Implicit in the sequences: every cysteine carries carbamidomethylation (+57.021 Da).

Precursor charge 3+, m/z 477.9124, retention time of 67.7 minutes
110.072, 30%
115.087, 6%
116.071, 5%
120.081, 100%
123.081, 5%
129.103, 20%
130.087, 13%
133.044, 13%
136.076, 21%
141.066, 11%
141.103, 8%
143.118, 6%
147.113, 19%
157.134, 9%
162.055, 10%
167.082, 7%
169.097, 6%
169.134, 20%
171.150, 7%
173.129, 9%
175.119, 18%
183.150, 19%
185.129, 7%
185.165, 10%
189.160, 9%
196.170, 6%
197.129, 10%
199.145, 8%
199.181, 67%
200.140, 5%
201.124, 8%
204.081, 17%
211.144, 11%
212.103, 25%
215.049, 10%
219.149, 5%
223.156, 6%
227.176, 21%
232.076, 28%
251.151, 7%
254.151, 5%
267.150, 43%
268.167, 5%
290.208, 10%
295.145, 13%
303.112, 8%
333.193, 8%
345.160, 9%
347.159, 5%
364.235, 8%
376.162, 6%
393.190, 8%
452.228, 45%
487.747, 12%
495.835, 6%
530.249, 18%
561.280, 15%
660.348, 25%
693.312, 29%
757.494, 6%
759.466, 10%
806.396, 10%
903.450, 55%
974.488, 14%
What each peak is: 175.12 [y1], 393.19 [y2], 530.25 [y3], 693.31 [y4], 347.16 [y4^2+], 806.40 [y5], 903.45 [y6], 452.23 [y6^2+], 974.49 [y7], 487.75 [y7^2+], 227.18 [b2], 376.16 [y2-17], 199.18 [a2], 303.11 [int ACA], 345.16 [int LAC], 110.07 [immonium H], 133.04 [immonium C(cam)], 136.08 [immonium Y]
Best hit: ILACAPLYHW[+31.9898]R [probable]
PTMs: dioxidation on W10 | Formula: C66H98N18O16S | Calculated monoisotopic mass: 1430.7129 Da | Mass error: +1.7 ppm | Explained intensity: 39% | Cleavages seen: 8 of 10 | Species: Homo sapiens | Observed mass: 1430.715 Da

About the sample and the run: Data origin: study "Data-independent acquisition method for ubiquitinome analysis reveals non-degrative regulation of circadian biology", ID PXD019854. Source species: Homo sapiens. Sample conditions: strain: U2OS; material: cells; treatment: MG132 (proteasome inhibitor); dose: 10 µM; time: 4 h; medium: DMEM with 10% fetal bovine serum; extract: diGly (K-ε-GG) antibody enrichment; fraction: pool P1. The sample was digested using trypsin. MS2 spectra: HCD, acquired on Q Exactive.